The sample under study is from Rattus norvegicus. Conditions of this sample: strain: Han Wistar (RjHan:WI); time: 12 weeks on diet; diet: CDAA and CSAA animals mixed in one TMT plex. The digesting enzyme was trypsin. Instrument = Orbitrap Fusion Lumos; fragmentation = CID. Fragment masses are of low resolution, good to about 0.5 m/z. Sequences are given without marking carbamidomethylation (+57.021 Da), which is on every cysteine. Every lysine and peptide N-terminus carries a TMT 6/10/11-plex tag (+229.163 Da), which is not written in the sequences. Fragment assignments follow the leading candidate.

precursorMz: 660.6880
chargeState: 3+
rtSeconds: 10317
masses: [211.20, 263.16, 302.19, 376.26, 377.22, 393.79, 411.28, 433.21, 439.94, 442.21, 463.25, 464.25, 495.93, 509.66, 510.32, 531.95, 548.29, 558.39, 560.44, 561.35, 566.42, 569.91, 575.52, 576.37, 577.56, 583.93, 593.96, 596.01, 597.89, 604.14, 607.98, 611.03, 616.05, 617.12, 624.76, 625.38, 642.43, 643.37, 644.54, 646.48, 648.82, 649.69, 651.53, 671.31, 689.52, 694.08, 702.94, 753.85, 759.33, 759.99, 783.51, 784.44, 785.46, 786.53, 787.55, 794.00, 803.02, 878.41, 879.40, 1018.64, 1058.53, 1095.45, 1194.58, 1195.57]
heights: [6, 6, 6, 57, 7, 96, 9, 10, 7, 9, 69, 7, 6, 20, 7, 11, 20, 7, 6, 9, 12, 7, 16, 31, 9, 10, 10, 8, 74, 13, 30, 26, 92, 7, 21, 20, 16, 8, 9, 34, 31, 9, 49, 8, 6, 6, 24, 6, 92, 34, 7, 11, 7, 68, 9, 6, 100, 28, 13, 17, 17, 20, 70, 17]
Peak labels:
376.26  y1+
377.22  y1+ 13C
393.79  y5++
433.21  b5++
463.25  y2+
464.25  y2+ 13C
548.29  b7++
576.37  y3+
577.56  y3+ 13C
597.89  b8++
646.48  b9++
689.52  y4+
702.94  b10++
759.33  b11++
786.53  y5+
787.55  y5+ 13C
794.00  b12-H2O++
803.02  b12++
1095.45  b7+
1194.58  b8+
1195.57  b8+ 13C
ID: TCCTLDDVPLISK
Certainty: 0.99
Other candidates: none
Modified residues: only the fixed ones
Formula: C79[13C]8H148N18[15N]2O27S2
Calculated mass: 1979.0473 Da
Matched intensity: 56%
Backbone bonds with an ion: 7 of 12
Taxon: Rattus norvegicus
Precursor neutral mass: 1979.042 Da